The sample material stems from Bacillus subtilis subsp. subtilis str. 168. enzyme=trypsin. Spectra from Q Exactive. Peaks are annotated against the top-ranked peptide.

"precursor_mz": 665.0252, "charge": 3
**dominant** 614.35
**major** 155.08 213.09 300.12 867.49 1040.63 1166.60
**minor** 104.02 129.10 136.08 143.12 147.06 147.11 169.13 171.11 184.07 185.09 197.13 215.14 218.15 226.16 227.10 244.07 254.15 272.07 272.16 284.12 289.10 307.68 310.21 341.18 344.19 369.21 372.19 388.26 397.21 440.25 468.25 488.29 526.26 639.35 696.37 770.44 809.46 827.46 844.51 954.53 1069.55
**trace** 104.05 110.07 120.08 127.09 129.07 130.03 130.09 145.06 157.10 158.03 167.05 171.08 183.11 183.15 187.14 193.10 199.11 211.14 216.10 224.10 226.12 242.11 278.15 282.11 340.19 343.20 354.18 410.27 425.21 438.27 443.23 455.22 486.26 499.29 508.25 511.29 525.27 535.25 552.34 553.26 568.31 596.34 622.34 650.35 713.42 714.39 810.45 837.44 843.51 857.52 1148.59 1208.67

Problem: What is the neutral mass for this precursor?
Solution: The neutral mass is 1992.054 Da, from (m/z − 1.00728) × 3.

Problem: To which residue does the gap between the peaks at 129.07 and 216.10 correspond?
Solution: Gap: 87.03 | Match: serine (S) | Residue mass: 87.03

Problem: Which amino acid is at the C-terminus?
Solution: Residue: lysine (K).

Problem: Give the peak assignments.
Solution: 147.11 (y1 +K), 218.15 (y2 +A), 388.26 (y4 +GI), 614.35 (y6 +PE), 307.68 (y6 2+), 713.42 (y7 +V), 770.44 (y8 +G), 867.49 (y9 +P), 954.53 (y10 +S), 1069.55 (y11 +D), 1166.60 (y12 +P), 622.34 (y20 3+), 129.07 (b2 +AG), 216.10 (b3 +S), 372.19 (b5 +GV), 443.23 (b6 +A), 827.46 (b10), 129.10 (y1-H2O), 130.09 (y1-NH3), 499.29 (y5-H2O), 596.34 (y6-H2O), 1148.59 (y12-H2O), 354.18 (b5-H2O), 425.21 (b6-H2O), 526.26 (b7-H2O), 639.35 (b8-H2O), 696.37 (b9-H2O), 809.46 (b10-H2O), 344.19 (a5), 127.09 (PG-CO internal), 143.12 (VA-CO internal), 145.06 (GS internal), 155.08 (PG internal), 157.10 (GV internal), 169.13 (VP-CO internal), 171.11 (VA internal), 183.15 (LP-CO internal), 185.09 (SP internal), 187.14 (TL-CO internal), 197.13 (VP internal), 199.11 (PE-CO internal), 211.14 (LP internal), 213.09 (PD internal), 215.14 (TL internal), 224.10 (SPG-H2O internal), 227.10 (PE internal), 242.11 (SPG internal), 254.15 (PGV internal), 272.16 (VAT internal), 282.11 (PDS-H2O internal), 284.12 (PEG internal), 300.12 (PDS internal), 341.18 (SPGV internal), 343.20 (ATLG internal), 397.21 (PEGI internal), 553.26 (PDSPGV internal)

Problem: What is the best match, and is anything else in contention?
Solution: AGSGVATLGLPDSPGVPEGIAK
Probability: 99%
Alternatives: nothing close